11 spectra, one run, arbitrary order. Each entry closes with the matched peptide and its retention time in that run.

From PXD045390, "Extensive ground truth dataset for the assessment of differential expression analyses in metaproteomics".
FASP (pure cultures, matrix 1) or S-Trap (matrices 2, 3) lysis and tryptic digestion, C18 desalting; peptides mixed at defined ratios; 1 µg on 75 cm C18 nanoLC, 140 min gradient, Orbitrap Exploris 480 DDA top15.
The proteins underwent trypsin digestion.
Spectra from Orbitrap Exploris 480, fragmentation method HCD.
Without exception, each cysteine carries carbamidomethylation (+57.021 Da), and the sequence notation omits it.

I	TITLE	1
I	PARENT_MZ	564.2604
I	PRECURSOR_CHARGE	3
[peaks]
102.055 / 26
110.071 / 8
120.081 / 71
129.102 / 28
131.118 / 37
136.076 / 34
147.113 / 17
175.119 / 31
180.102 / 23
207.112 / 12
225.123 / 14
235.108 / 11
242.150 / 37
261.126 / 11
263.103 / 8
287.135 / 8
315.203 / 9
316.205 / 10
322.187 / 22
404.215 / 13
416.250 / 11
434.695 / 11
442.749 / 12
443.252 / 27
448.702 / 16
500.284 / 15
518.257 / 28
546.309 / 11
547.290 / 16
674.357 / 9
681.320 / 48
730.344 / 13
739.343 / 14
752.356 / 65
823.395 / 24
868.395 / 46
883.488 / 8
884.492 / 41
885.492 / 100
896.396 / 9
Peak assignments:
- 120.081: Imm-F
- 752.356: y7
- 681.320: y6
- 136.076: Imm-Y
- 129.102: y1-18
- 518.257: y5
- 102.055: Imm-E
- 823.395: y8
- 147.113: y1
- 739.343: b6
- 404.215: y4
- 434.695: b7(2+)
- 235.108: a2
- 263.103: b2
Ranking: {"FDKSFNEAAYNGAEK": 0.99}
Elution time: 53.0 minutes

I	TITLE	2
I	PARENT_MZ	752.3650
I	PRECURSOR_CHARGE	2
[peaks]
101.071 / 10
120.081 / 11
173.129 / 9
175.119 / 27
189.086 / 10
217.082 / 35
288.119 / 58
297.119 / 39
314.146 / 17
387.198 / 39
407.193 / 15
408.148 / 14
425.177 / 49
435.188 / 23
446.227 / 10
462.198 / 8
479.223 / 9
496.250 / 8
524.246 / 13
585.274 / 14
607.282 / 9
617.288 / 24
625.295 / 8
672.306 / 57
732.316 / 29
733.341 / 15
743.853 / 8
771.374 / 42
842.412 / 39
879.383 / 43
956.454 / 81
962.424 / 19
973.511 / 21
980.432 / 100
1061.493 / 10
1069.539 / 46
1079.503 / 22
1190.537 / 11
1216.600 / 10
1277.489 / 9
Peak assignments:
- 956.454: y9
- 288.119: b3
- 672.306: y6
- 1069.539: y10
- 771.374: y7
- 842.412: y8
- 217.082: b2
- 175.119: y1
- 435.188: b4
- 407.193: a4
- 585.274: y5
- 120.081: Imm-F
- 1216.600: y11
- 189.086: a2
- 743.853: parent-17(2+)
Ranking: {"SEAFLNAVSGTHDR": 0.99}
Elution time: 60.2 minutes

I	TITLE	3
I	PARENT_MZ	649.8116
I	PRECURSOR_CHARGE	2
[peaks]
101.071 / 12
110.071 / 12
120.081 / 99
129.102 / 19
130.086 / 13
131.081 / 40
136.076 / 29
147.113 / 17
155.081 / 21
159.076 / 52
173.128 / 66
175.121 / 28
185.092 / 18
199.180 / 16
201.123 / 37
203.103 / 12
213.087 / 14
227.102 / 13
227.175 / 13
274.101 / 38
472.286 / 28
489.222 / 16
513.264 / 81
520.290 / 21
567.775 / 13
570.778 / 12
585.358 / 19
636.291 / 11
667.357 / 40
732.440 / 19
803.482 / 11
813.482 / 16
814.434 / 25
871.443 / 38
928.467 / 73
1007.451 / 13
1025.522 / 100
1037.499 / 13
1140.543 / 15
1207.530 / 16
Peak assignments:
- 1025.522: y9
- 120.081: Imm-F
- 513.264: y9(2+)
- 928.467: y8
- 159.076: b2
- 667.357: y5
- 131.081: a2
- 871.443: y7
- 274.101: b3
- 175.121: y1
- 814.434: y6
- 155.081: int(PG)
- 520.290: y4
- 185.092: int(DP-28)
- 1140.543: y10
- 213.087: int(DP)
- 570.778: y10(2+)
Ranking: {"SADPGGFFTMLR": 0.99}
Looks chimeric with: SLADGAILAESFHFPCGR, 3+, precursor 649.98. Ions: b2 201.123, y4 489.222, y5 636.291, y8 1007.451, y10 1207.530
Elution time: 111.1 minutes

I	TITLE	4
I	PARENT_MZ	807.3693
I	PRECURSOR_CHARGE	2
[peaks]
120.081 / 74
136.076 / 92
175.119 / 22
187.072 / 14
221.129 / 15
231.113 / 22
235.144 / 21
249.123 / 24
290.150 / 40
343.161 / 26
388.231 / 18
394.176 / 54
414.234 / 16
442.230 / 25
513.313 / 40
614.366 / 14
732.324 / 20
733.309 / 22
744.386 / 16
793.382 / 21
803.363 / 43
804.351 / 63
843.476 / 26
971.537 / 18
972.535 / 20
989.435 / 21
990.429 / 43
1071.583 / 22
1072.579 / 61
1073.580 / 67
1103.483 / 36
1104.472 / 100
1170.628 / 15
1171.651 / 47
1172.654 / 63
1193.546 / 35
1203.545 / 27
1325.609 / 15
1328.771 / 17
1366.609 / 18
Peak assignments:
- 136.076: Imm-Y
- 120.081: Imm-F
- 394.176: b3-18
- 803.363: y7
- 1103.483: y9
- 249.123: b2
- 231.113: b2-18
- 175.119: y1
- 989.435: y8
- 732.324: y6
- 388.231: y3
- 221.129: a2
Ranking: {"FTYVNWADDNNVR": 0.99}
Looks chimeric with: GEVGVVTQDLTPGLAR, 2+, precursor 806.44. Ions: b2 187.072, b4 343.161, b5 442.230, y5 513.313, y6 614.366, y10 1071.583
Elution time: 90.3 minutes

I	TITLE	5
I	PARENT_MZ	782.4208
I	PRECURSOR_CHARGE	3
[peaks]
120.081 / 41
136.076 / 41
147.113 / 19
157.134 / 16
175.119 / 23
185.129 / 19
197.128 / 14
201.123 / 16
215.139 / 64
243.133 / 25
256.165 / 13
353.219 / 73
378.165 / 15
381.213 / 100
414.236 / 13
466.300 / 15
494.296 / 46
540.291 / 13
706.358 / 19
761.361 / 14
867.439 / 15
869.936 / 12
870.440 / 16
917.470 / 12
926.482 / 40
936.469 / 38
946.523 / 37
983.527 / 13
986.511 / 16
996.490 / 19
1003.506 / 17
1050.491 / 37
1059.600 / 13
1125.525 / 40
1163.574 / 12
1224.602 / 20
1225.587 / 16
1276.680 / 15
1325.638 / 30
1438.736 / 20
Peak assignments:
- 381.213: b4
- 353.219: a4
- 494.296: b5
- 926.482: y18(2+)
- 1125.525: y11
- 1325.638: y13
- 1224.602: y12
- 1438.736: y14
- 147.113: y1
- 996.490: y10
- 870.440: y17(2+) isotope
- 466.300: a5
- 867.439: y9
- 540.291: y5
- 414.236: int(LNSV)
- 917.470: y18-18(2+)
- 869.936: y17(2+)
Ranking: {"[-17.0265]-QGVLLLNSVLTVEEGQAAAHQGK": 0.99}
Elution time: 122.9 minutes

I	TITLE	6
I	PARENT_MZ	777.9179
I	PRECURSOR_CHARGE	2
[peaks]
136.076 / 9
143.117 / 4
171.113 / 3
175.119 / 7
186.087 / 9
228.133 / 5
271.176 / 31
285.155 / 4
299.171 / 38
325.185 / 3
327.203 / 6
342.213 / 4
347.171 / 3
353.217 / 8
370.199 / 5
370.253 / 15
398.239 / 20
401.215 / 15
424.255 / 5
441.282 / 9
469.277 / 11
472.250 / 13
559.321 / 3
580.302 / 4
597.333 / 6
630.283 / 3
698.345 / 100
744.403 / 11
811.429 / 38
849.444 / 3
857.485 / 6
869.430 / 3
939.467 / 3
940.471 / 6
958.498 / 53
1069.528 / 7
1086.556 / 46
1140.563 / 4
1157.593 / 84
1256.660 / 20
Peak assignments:
- 698.345: y6
- 1157.593: y10
- 958.498: y8
- 1086.556: y9
- 299.171: b4
- 811.429: y7
- 271.176: a4
- 398.239: b5
- 1256.660: y11
- 401.215: y3
- 472.250: y4
- 744.403: b8
- 469.277: b6
- 441.282: a6
- 186.087: b3
- 175.119: y1
- 1069.528: y9-17
- 327.203: int(GGLV)
- 857.485: b9
- 597.333: b7
- 228.133: int(GGL)
- 580.302: b7-17
- 1140.563: y10-17
- 143.117: int(GL-28)
- 171.113: int(GL)
- 347.171: int(AQF)
Ranking: {"AGGLVAQFLPEAPER": 0.99}
Elution time: 104.9 minutes

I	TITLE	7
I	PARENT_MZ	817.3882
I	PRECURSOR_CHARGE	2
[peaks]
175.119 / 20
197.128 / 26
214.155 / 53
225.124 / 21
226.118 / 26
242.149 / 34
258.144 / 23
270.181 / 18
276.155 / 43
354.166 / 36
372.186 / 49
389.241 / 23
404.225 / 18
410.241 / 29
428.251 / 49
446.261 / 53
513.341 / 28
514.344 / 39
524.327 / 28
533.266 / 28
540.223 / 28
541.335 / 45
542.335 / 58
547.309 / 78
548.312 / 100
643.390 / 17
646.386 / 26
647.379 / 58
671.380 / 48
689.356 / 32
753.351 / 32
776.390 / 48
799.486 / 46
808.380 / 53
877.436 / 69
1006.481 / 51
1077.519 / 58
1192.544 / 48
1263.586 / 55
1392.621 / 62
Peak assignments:
- 877.436: y8
- 1392.621: y13
- 1077.519: y10
- 1263.586: y12
- 214.155: a2
- 808.380: parent-18(2+)
- 1006.481: y9
- 776.390: y7
- 1192.544: y11
- 354.166: b3-17
- 242.149: b2
- 753.351: y14(2+)
- 689.356: y6
- 540.223: b5-17
- 533.266: y4
- 225.124: b2-17
- 175.119: y1
- 404.225: y3
Ranking: {"QLEADAETSGVETQR": 0.99}
Elution time: 51.4 minutes

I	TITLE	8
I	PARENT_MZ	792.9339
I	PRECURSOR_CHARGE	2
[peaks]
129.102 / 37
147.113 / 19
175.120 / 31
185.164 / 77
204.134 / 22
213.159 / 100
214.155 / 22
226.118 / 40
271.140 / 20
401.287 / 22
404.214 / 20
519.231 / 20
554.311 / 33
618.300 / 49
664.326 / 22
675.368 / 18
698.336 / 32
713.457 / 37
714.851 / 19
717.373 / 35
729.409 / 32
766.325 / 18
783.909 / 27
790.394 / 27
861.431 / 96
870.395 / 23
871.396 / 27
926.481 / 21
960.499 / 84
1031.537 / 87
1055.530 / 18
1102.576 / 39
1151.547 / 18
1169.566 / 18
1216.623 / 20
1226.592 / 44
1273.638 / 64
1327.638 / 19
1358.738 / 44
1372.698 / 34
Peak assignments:
- 213.159: b2
- 861.431: y9
- 1031.537: y11
- 960.499: y10
- 185.164: a2
- 1273.638: y14
- 1102.576: y12
- 129.102: y1-18
- 1372.698: y15
- 790.394: y8
- 404.214: y4
- 1216.623: y13
- 271.140: int(VGN)
- 147.113: y1
- 675.368: y7
Ranking: {"VIVGNAAVADATVADAK": 0.99}
Elution time: 74.1 minutes

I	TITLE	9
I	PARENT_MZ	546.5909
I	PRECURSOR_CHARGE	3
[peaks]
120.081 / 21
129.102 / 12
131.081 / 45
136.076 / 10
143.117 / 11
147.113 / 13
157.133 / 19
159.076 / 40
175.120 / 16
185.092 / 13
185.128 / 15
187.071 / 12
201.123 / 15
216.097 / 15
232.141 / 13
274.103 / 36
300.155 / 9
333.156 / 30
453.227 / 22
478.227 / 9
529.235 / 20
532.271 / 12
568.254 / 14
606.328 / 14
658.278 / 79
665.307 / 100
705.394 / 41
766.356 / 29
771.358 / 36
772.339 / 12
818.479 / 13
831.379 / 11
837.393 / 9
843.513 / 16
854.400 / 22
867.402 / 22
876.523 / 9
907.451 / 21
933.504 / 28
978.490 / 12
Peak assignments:
- 665.307: y5
- 658.278: b6
- 159.076: int(GE-28)
- 771.358: b7
- 333.156: y5(2+)
- 766.356: y6
- 854.400: b8-18
- 867.402: y7
- 453.227: y3
- 120.081: Imm-F
- 529.235: b5
- 175.120: y1
- 568.254: y4
- 187.071: int(GE)
- 478.227: b9-18(2+)
- 300.155: int(TTP)
Ranking: {"ARGEDELTTPDFMR": 0.99}
Elution time: 73.0 minutes

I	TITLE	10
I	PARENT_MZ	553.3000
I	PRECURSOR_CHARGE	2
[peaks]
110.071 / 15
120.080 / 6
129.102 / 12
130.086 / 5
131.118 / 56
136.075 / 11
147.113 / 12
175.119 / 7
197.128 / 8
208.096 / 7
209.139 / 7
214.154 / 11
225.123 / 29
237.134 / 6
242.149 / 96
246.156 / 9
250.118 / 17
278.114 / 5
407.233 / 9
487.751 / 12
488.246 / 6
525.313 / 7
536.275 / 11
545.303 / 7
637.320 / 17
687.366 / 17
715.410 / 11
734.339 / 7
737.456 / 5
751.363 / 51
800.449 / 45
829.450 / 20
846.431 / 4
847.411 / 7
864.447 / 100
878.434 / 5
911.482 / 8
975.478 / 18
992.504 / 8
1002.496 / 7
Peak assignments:
- 864.447: y7
- 242.149: b2
- 751.363: y6
- 800.449: y7-64
- 225.123: b2-17
- 975.478: y8-17
- 687.366: y6-64
- 637.320: y5
- 487.751: y8-18(2+)
- 129.102: y1-18
- 147.113: y1
- 214.154: a2
- 536.275: y4
- 407.233: y3
- 992.504: y8
- 734.339: y6-17
- 488.246: y8-17(2+)
- 130.086: y1-17
- 846.431: y7-18
Ranking: {"LQINTEM[+15.9949]LK": 0.99}
Elution time: 63.5 minutes

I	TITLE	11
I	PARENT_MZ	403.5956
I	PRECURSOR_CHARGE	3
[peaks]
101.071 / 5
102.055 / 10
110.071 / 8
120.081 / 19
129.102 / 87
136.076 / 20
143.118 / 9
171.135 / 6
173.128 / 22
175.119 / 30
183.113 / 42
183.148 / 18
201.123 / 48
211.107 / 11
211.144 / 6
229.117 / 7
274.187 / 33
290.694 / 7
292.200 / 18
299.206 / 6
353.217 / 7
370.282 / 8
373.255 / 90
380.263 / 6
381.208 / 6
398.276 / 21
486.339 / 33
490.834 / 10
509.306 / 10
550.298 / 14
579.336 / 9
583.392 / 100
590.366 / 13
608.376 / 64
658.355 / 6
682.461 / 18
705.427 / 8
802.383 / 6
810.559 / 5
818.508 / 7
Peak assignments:
- 583.392: y5
- 373.255: y3
- 608.376: b6-18
- 201.123: a2
- 486.339: y4
- 274.187: y2
- 175.119: y1
- 398.276: int(VGLK)
- 183.148: int(PL-28)
- 682.461: y6
- 292.200: y5(2+)
- 211.107: b2-18
- 102.055: a1
- 490.834: y9(2+)
- 509.306: b5-18
- 705.427: b7-18
- 229.117: b2
- 353.217: b7-18(2+)
- 818.508: b8-18
- 211.144: int(PL)
- 299.206: int(GLK)
- 810.559: y7
Ranking: {"EVGLKVPLVVR": 0.99}
Elution time: 82.5 minutes